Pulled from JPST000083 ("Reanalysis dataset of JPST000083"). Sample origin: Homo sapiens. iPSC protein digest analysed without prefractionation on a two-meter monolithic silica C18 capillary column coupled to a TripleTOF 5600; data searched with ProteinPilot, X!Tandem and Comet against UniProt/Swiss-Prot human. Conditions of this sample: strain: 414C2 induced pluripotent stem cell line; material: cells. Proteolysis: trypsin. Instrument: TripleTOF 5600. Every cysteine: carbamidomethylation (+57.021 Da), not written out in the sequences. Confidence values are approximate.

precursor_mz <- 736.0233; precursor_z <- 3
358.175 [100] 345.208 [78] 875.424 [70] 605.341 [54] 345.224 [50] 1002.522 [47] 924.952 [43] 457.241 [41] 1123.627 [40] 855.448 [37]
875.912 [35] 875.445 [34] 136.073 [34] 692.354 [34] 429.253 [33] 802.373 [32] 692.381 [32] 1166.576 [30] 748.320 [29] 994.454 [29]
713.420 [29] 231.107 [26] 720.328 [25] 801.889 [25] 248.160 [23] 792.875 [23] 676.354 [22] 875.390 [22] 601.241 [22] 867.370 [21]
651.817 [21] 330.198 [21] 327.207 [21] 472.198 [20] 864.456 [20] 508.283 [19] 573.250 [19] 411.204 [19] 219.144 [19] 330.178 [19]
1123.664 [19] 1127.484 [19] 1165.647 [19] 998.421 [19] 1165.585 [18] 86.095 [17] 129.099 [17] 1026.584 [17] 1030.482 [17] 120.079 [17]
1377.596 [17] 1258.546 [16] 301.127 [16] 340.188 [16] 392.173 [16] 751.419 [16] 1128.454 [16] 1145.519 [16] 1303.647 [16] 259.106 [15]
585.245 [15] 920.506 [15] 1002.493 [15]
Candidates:
* [Gln->pyro-Glu]-QFVVFEGNHYFYSPYPTK 99%
Monoisotopic mass: 2205.0207 Da
Mass error: +12.4 ppm
Explained intensity: 33%
Cleavages seen: 11 of 17
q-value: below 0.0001
Matched peaks:
358.175 [100] [b3] 345.208 [78] [y3] 875.424 [70] [?] 605.341 [54] [y5] 345.224 [50] [?] 1002.522 [47] [?] 924.952 [43] [?] 457.241 [41] [b4] 1123.627 [40] [?] 855.448 [37] [?]
875.912 [35] [?] 875.445 [34] [?] 136.073 [34] [imm(Y)] 692.354 [34] [y6] 429.253 [33] [?] 802.373 [32] [?] 692.381 [32] [?] 1166.576 [30] [?] 748.320 [29] [?] 994.454 [29] [?]
713.420 [29] [?] 231.107 [26] [?] 720.328 [25] [?] 801.889 [25] [?] 248.160 [23] [y2] 792.875 [23] [y13-H2O++] 676.354 [22] [?] 875.390 [22] [y14++] 601.241 [22] [?] 867.370 [21] [?]
651.817 [21] [y10++] 330.198 [21] [?] 327.207 [21] [y3-H2O] 472.198 [20] [?] 864.456 [20] [?] 508.283 [19] [y4] 573.250 [19] [?] 411.204 [19] [?] 219.144 [19] [?] 330.178 [19] [a3]
1123.664 [19] [?] 1127.484 [19] [?] 1165.647 [19] [?] 998.421 [19] [?] 1165.585 [18] [?] 86.095 [17] [?] 129.099 [17] [?] 1026.584 [17] [?] 1030.482 [17] [b17++] 120.079 [17] [imm(F)]
1377.596 [17] [?] 1258.546 [16] [?] 301.127 [16] [?] 340.188 [16] [?] 392.173 [16] [?] 751.419 [16] [?] 1128.454 [16] [?] 1145.519 [16] [?] 1303.647 [16] [?] 259.106 [15] [b2]
585.245 [15] [?] 920.506 [15] [?] 1002.493 [15] [y8]